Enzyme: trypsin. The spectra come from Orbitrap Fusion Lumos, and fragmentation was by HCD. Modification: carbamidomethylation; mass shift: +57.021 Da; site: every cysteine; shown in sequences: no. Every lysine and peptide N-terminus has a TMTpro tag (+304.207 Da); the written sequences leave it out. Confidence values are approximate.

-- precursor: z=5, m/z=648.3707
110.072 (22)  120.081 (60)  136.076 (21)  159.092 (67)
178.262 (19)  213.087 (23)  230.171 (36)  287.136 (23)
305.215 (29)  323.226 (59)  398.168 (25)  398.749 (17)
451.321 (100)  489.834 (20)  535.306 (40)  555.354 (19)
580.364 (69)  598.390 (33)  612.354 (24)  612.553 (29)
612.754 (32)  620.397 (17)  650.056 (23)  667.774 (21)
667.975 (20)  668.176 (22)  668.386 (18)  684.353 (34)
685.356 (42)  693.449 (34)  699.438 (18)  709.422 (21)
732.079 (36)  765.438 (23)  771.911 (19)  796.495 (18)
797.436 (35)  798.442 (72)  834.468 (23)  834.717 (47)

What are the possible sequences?
1) LKQMYGKGEMDTFPTFK: confident

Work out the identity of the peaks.
451.321 y1, 120.081 imm(F), 732.079 b11+++, 598.390 y2, 305.215 tag ion, 650.056 b9+++, 136.076 imm(Y), 489.834 b3++, 555.354 b4++, 796.495 y4, 699.438 y3, 398.749 y4++